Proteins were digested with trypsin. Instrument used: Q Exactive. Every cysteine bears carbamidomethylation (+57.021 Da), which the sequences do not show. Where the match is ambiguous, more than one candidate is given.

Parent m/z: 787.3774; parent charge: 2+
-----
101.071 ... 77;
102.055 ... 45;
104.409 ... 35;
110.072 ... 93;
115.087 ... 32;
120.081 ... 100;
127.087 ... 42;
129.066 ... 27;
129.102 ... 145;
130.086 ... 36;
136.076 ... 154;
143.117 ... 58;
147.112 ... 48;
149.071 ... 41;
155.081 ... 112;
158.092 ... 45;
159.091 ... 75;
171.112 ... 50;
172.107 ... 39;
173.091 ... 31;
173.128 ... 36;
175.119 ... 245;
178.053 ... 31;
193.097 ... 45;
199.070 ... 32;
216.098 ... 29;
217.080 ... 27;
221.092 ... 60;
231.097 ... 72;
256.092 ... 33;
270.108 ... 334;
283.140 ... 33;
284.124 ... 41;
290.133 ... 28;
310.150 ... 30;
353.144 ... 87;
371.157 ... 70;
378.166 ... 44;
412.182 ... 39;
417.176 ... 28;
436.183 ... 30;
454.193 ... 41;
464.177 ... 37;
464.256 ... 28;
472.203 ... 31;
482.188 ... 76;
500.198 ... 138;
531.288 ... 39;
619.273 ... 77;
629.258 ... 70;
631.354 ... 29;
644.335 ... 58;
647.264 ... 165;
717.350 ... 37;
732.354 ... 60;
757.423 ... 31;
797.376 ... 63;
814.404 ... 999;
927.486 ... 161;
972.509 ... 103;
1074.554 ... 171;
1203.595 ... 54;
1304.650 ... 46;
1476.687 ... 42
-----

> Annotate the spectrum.
175.119 [y1 +R], 531.288 [y4 +QVE], 717.350 [y6 +GE], 814.404 [y7 +P], 927.486 [y8 +I], 1074.554 [y9 +F], 1203.595 [y10 +E], 1304.650 [y11 +T], 1476.687 [y13 +GD], 155.081 [b2 +PG], 270.108 [b3 +D], 371.157 [b4 +T], 500.198 [b5 +E], 647.264 [b6 +F], 158.092 [y1-NH3], 797.376 [y7-NH3], 353.144 [b4-H2O], 482.188 [b5-H2O], 629.258 [b6-H2O], 127.087 [a2], 472.203 [a5], 619.273 [a6], 199.070 [DT-H2O internal], 217.080 [DT internal], 231.097 [TE internal], 284.124 [PGE internal], 378.166 [TEF internal], 412.182 [PGEQ internal], 101.071 [imm Q], 102.055 [imm E], 120.081 [imm F]

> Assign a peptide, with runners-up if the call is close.
PGDTEFIPGEQVER (99%)